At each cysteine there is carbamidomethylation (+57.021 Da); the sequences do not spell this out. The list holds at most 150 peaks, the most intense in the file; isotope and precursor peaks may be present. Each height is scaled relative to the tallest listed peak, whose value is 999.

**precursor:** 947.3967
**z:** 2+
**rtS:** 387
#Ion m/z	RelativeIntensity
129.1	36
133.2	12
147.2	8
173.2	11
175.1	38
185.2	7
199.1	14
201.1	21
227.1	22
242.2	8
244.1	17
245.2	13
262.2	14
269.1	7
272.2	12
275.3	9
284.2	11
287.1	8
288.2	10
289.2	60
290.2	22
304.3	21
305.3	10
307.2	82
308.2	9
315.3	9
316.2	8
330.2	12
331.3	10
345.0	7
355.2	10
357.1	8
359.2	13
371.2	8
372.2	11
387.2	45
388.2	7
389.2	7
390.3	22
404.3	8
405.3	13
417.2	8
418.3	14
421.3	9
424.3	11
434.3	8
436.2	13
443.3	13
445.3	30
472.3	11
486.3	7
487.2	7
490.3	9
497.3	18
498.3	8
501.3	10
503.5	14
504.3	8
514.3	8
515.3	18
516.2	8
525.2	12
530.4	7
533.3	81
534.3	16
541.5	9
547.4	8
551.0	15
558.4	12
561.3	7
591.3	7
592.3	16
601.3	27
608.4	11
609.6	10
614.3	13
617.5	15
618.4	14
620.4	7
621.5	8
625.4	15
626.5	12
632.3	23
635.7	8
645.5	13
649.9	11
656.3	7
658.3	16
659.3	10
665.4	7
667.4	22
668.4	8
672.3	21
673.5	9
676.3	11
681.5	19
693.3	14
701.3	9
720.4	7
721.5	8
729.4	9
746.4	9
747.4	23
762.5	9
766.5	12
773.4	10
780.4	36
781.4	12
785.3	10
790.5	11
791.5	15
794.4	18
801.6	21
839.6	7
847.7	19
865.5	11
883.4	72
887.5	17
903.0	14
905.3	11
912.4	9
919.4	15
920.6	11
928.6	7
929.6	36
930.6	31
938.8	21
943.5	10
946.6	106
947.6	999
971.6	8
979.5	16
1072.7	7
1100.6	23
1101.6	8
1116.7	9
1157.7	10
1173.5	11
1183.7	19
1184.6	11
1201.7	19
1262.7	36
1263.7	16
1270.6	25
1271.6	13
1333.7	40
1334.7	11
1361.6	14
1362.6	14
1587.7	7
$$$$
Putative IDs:
1. AENHRESFETCPECK (prob. 99%)
Modifications: only the fixed ones
Molecular formula: C76H116N24O29S2
Error: +0.4 ppm
Explained intensity: 16%
Backbone bonds with an ion: 11 of 14
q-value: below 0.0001
Source protein: Formate hydrogenlyase subunit 6 (hycF, P16432)
Location: 145-159
Organism: Escherichia coli
Measured neutral mass: 1892.779 Da
Residues whose order the peaks leave open: A1-E2, H4-R5, S7-F8
Labelled peaks:
y1-18: 129.1
y1: 147.2
a2: 173.2
b2: 201.1
a3: 287.1
y2-18: 289.2
y2: 307.2
b3: 315.3
a4: 424.3
b4-18: 434.3
y3: 436.2
y4: 533.3
y4 iso1: 534.3
b5-17: 591.3
b10^2+: 601.3
b5: 608.4
y5: 693.3
b6-17: 720.4
y6: 794.4
b8: 971.6
b9: 1100.6
b9 iso1: 1101.6
y9: 1157.7
b10: 1201.7
b11: 1361.6
b11 iso1: 1362.6
b13: 1587.7

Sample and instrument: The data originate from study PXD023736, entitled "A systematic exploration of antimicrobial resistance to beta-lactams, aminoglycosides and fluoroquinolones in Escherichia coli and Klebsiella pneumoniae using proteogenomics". The biological material was derived from Escherichia coli. Overnight Mueller-Hinton II broth cultures pelleted; lysis in deoxycholate buffer with heat and sonication, reduction, alkylation, acetone precipitation, trypsin digestion; nano-LC C18 90-min gradient, Orbitrap Fusion Lumos DDA, HCD with ion trap MS/MS. Recorded for this sample: material: cell pellet; medium: Mueller-Hinton II broth; time: overnight culture. The peptides come from proteins digested with trypsin. The peptide ions were fragmented by HCD; the mass spectrometer was Orbitrap Fusion Lumos. MS2 resolution: low (0.5 m/z tolerance).